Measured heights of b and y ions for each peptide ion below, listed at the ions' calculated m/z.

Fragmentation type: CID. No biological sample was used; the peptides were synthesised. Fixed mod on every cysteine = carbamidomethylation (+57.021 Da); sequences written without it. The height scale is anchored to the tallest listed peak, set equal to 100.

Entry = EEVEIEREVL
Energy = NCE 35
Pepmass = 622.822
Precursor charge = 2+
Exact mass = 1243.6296
             m/z (Th)  relative abundance %            annotation
-----------------------------------------------------------------
               557.27                   100                  b9++
               600.29                    46                    b5
               507.74                    27                  b8++
               558.30                    24                  y9++
              1014.47                    23                    b8
               645.36                    14                    y5
               516.31                    10                    y4
               887.48                    10                    y7
               493.78                     9                  y8++
               986.55                     8                    y8
               758.44                     7                    y6
              1113.54                     6                    b9
               231.17                     5                    y2
               487.20                     5                    b4
               259.09                     4                    b2
               358.16                     3                    b3
               444.25                     3                  y7++
               729.33                     3                    b6
               885.43                     3                    b7
               360.21                     2                    y3
$$$$

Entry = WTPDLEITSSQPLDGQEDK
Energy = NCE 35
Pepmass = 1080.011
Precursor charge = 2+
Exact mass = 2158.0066
             m/z (Th)  relative abundance %            annotation
-----------------------------------------------------------------
               936.45                   100                 y17++
               901.43                    68                    y8
              1304.60                    40                   y12
              1203.55                    27                   y11
              1116.52                    21                   y10
               576.26                    19                    y5
              1417.68                    19                   y13
              1258.59                    18                   b11
              1029.48                    11                    y9
              1546.72                    10                   y14
              1043.50                     9                    b9
              1583.76                     9                   b14
               691.29                     8                    y6
               855.42                     8                    b7
              1871.89                     5                   y17
               742.34                     4                    b6
              1468.73                     4                   b13
              1659.81                     4                   y15
               804.37                     3                    y7
               956.47                     3                    b8
               986.97                     3                 y18++
              1130.54                     3                   b10
               391.18                     2                    y3
               519.24                     2                    y4
               613.30                     2                    b5
               830.41                     2                 y15++
               887.92                     2                 y16++
              1768.84                     2                   b16
               500.21                     1                    b4
              1355.65                     1                   b12
              1897.88                     1                   b17
$$$$

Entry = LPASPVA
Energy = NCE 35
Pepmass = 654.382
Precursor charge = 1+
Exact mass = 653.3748
             m/z (Th)  relative abundance %            annotation
-----------------------------------------------------------------
               565.33                   100                    b6
               369.21                    82                    b4
               286.18                    64                    y3
               541.30                    44                    y6
               373.21                    36                    y4
               466.27                     9                    b5
               211.14                     6                    b2
               282.18                     5                    b3
               444.25                     3                    y5
               189.12                     1                    y2
$$$$

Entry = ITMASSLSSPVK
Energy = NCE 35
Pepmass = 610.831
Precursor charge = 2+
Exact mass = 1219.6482
             m/z (Th)  relative abundance %            annotation
-----------------------------------------------------------------
              1006.52                   100                   y10
               430.27                    67                    y4
               804.45                    59                    y8
               875.48                    40                    y9
               517.30                    37                    y5
               503.77                    25                 y10++
               717.41                    23                    y7
               554.29                    19                 y11++
               791.40                    19                    b8
               417.22                    18                    b4
               630.38                    18                    y6
              1074.55                    17                   b11
               343.23                    15                    y3
               504.25                    15                    b5
               215.14                    14                    b2
               704.36                    13                    b7
              1107.57                    10                   y11
               591.28                     8                    b6
               878.43                     7                    b9
               346.18                     4                    b3
               359.21                     4                  y7++
               402.73                     3                  y8++
               246.18                     2                    y2
               438.25                     2                  y9++
               975.48                     2                   b10
$$$$

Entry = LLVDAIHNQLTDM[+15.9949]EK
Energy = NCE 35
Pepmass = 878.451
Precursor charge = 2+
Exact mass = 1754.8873
             m/z (Th)  relative abundance %            annotation
-----------------------------------------------------------------
              1131.51                   100                    y9
               994.45                    82                    y8
               762.45                    45                    b7
              1333.71                    42                   b12
              1117.64                    37                   b10
               423.19                    29                    y3
               639.27                    29                    y5
               752.35                    29                    y6
              1004.55                    26                    b9
              1244.59                    26                   y10
               538.22                    24                    y4
               765.37                    24                 y13++
               658.32                    21                 y11++
              1315.63                    21                   y11
               715.83                    18                 y12++
              1218.68                    18                   b11
               512.31                    16                    b5
               625.39                    16                    b6
               805.40                    13                 b14++
              1430.66                    13                   y12
               441.27                    11                    b4
               566.26                    11                  y9++
              1480.75                    11                   b13
               440.71                     8                  y7++
              1609.79                     8                   b14
               276.16                     5                    y2
               326.24                     5                    b3
               622.80                     5                 y10++
               667.36                     5                 b12++
               821.91                     5                 y14++
              1529.73                     5                   y13
               497.73                     3                  y8++
               740.88                     3                 b13++
$$$$

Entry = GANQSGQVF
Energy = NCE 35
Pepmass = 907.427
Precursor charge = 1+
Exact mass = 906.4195
             m/z (Th)  relative abundance %            annotation
-----------------------------------------------------------------
               742.35                   100                    b8
               643.28                    22                    b7
               779.37                    15                    y7
               458.20                     5                    b5
               537.27                     5                    y5
               665.33                     5                    y6
               515.22                     4                    b6
               371.17                     1                    b4
$$$$

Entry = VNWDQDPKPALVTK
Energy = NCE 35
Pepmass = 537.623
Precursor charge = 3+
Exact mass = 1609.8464
             m/z (Th)  relative abundance %            annotation
-----------------------------------------------------------------
               756.50                   100                    y7
               758.31                    50                    b6
               606.34                    35                 y11++
               628.40                    35                    y6
               214.12                    30                    b2
               548.82                    15                 y10++
               853.55                    10                    y8
               400.20                     5                    b3
               515.22                     5                    b4
$$$$

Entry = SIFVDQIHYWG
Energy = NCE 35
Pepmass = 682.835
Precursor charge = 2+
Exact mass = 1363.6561
             m/z (Th)  relative abundance %            annotation
-----------------------------------------------------------------
               645.32                   100                 b10++
               582.78                    79                  y9++
               918.41                    58                    y7
              1164.55                    54                    y9
               562.24                    42                    y4
               803.38                    37                    y6
              1017.48                    30                    y8
              1103.55                    25                    b9
               348.19                    21                    b3
               940.49                    18                    b8
               447.26                    16                    b4
               425.18                     7                    y3
               639.32                     7                 y10++
               552.28                     5                  b9++
               675.32                     5                    y5
               201.12                     4                    b2
               262.12                     4                    y2
               470.75                     4                  b8++
               509.24                     4                  y8++
               690.35                     4                    b6
               459.71                     2                  y7++
$$$$

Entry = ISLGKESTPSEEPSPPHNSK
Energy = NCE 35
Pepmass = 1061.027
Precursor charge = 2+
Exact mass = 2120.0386
             m/z (Th)  relative abundance %            annotation
-----------------------------------------------------------------
              1305.61                   100                   y12
               679.35                    50                    y6
               863.44                    47                    y8
               816.45                    38                    b8
              1258.62                    32                   b12
              1442.70                    22                   b14
              1493.69                    21                   y14
               904.43                    17                 y17++
               992.48                    16                    y9
              1129.57                    15                   b11
              1406.65                    15                   y13
               628.37                    13                    b6
               987.97                    13                 b19++
               944.46                    12                 b18++
               715.40                    11                    b7
              1622.73                    11                   y15
              1004.48                     9                 y19++
               485.25                     7                    y4
               629.81                     7                 b12++
               960.97                     6                 y18++
               499.32                     5                    b5
               582.30                     5                    y5
               818.91                     5                 b16++
              1121.52                     5                   y10
              1208.55                     5                   y11
               348.19                     4                    y3
               500.77                     4                 b10++
               875.92                     4                 y16++
               887.44                     4                 b17++
              1773.87                     4                   b17
               703.83                     3                 y13++
               766.38                     3                    y7
               770.38                     3                 b15++
              1000.53                     3                   b10
               371.23                     2                    b4
               913.50                     2                    b9
              1355.67                     2                   b13
               561.26                     1                 y10++
               565.29                     1                 b11++
               811.87                     1                 y15++
              1539.75                     1                   b15
$$$$

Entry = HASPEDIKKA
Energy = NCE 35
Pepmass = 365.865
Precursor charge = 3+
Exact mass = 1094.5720
             m/z (Th)  relative abundance %            annotation
-----------------------------------------------------------------
               230.17                   100                  y4++
               287.68                    43                  y5++
               637.26                    31                    b6
               346.24                    18                    y3
               444.25                    16                  y8++
               503.77                    14                  b9++
               522.23                    14                    b5
               296.14                    13                    b3
               479.76                    13                  y9++
               209.10                    12                    b2
               574.36                    12                    y5
               400.73                     9                  y7++
               393.19                     7                    b4
               459.33                     7                    y4
               218.15                     5                    y2
               109.58                     4                  y2++
               261.62                     4                  b5++
               352.20                     3                  y6++
               197.10                     2                  b4++
               319.13                     2                  b6++
               173.63                     1                  y3++
               439.72                     1                  b8++
               750.34                     1                    b7
$$$$

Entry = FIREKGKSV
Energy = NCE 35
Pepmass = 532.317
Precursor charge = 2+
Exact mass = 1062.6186
             m/z (Th)  relative abundance %            annotation
-----------------------------------------------------------------
               430.26                   100                  b7++
               473.78                    17                  b8++
               674.40                    12                    b5
               859.51                     7                    b7
               458.78                     5                  y8++
               731.42                     5                    b6
               390.23                     4                    y4
               518.33                     4                    y5
               546.30                     3                    b4
               803.47                     3                    y7
               205.12                     2                    y2
               417.26                     1                    b3
               647.37                     1                    y6
$$$$

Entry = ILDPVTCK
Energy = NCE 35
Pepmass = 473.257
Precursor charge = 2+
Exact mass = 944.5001
             m/z (Th)  relative abundance %            annotation
-----------------------------------------------------------------
               719.34                   100                    y6
               604.31                    43                    y5
               342.20                    26                    b3
               227.18                    25                    b2
               360.17                     6                  y6++
               832.42                     6                    y7
               408.19                     2                    y3
               416.72                     1                  y7++
               538.32                     1                    b5
$$$$